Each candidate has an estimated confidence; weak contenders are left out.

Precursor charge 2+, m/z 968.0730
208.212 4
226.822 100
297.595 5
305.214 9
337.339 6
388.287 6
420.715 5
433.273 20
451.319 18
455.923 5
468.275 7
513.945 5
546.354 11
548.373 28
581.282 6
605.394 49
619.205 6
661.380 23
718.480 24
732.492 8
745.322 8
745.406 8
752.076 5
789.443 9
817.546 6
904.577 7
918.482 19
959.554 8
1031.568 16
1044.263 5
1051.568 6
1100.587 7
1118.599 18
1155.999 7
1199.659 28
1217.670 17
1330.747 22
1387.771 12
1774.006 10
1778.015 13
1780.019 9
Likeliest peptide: [+304.2071]-QIDQELSVLGPK[+304.2071]
Assignment confidence: 0.99
Not ruled out: nothing close
Monoisotopic mass: 1934.1334 Da
Precursor mass error: -1.0 ppm
Explained intensity: 60%
Bonds covered: 11 of 11
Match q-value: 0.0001
Precursor neutral mass: 1934.131 Da
Residues the ladder does not order: none
Labelled peaks: 305.214 [whole tag], 433.273 [b1], 451.319 [y1], 546.354 [b2], 548.373 [y2], 605.394 [y3], 661.380 [b3], 718.480 [y4], 789.443 [b4], 817.546 [y5], 904.577 [y6], 918.482 [b5], 959.554 [parent-NH3 2+], 1031.568 [b6], 1100.587 [b7-H2O], 1118.599 [b7], 1199.659 [b8-H2O], 1217.670 [b8], 1330.747 [b9], 1387.771 [b10]

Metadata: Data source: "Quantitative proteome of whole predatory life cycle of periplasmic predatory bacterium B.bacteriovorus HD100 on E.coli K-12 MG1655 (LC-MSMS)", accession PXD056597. Sample origin: Bdellovibrio bacteriovorus HD100. Conditions of this sample: strain: HD100 and K-12 MG1655; material: cell pellet; genotype: wild type; medium: Ca/HEPES buffer. The proteins were cleaved with trypsin. The peptides were measured on Orbitrap Fusion Lumos.